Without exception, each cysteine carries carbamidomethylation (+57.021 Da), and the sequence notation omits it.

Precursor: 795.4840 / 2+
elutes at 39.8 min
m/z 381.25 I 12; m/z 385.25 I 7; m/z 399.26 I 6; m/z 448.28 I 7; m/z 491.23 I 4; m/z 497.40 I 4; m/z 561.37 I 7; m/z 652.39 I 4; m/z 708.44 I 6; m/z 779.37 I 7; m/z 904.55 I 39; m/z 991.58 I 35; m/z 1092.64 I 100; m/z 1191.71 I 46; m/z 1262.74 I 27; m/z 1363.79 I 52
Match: LLTAVTSPVFLSTLK 99%
Molecular formula: C75H128N16O21
Share of listed intensity explained: 93%
Bond coverage: 9 of 14
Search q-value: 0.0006
Measured neutral mass: 1588.953 Da
Order not shown by the fragments: P8-V9, S12-K15
Fragment ions: {"381.25": "b4-H2O", "399.26": "b4", "448.28": "y4", "561.37": "y5", "708.44": "y6", "904.55": "y8", "991.58": "y9", "1092.64": "y10", "1191.71": "y11", "1262.74": "y12", "1363.79": "y13"}

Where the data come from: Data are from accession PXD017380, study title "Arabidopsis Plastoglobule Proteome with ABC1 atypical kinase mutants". Sample origin: Arabidopsis thaliana. The study asks how loss of ABC1 atypical kinases changes the protein composition of chloroplast plastoglobules and thylakoids in Arabidopsis. Wild type and null mutants abc1k1, abc1k3 and abc1k6 were grown on soil, and plastoglobule and thylakoid proteins were separated on two gels (biological replicates). Each lane was cut into gel slices and analysed by label-free LC-MS/MS. Conditions of this sample: strain: Col-0; time: 2.5 weeks growth; medium: soil, 16 hour photoperiod. Proteins were digested with trypsin. The data come from Q Exactive.